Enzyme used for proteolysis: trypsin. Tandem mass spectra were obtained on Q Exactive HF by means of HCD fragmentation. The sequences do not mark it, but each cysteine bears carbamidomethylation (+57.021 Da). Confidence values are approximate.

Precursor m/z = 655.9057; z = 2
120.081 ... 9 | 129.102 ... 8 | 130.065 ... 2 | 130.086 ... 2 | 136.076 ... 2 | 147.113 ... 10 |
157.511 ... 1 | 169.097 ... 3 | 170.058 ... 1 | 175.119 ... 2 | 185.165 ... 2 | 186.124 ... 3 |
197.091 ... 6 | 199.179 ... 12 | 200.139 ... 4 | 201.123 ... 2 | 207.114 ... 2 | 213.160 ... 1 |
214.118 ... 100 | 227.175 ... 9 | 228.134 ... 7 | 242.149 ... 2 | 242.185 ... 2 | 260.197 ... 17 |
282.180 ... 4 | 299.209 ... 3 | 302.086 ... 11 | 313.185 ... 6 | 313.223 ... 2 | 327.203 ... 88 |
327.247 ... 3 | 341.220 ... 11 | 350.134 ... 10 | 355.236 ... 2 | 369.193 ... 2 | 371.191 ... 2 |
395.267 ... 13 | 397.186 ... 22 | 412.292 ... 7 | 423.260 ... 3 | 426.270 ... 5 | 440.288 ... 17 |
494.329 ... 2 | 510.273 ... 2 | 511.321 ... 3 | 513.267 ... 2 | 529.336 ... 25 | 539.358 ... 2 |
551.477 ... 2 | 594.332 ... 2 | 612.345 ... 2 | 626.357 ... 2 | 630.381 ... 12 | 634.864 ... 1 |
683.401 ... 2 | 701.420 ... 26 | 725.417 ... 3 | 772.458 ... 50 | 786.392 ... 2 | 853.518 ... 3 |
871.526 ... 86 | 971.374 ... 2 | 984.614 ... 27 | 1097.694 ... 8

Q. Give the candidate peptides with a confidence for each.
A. VNLIVAATPTAIK [0.99]

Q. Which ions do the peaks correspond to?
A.
214.118 b2
327.203 b3
871.526 y9
772.458 y8
984.614 y10
701.420 y7
529.336 y5
260.197 y2
440.288 b4
199.179 int LI-CO
630.381 y6
341.220 int NLI
147.113 y1
227.175 int LI
129.102 y1-H2O
1097.694 y11
228.134 int NL
412.292 a4
197.091 b2-NH3
200.139 int NL-CO
299.209 a3
186.124 a2
853.518 y9-H2O
423.260 b4-NH3
511.321 y5-H2O
130.086 y1-NH3
539.358 b5
355.236 int IVAA
313.223 y3-H2O
371.191 int ATPT
185.165 int IV-CO
242.185 y2-H2O
242.149 int VAA
213.160 int IV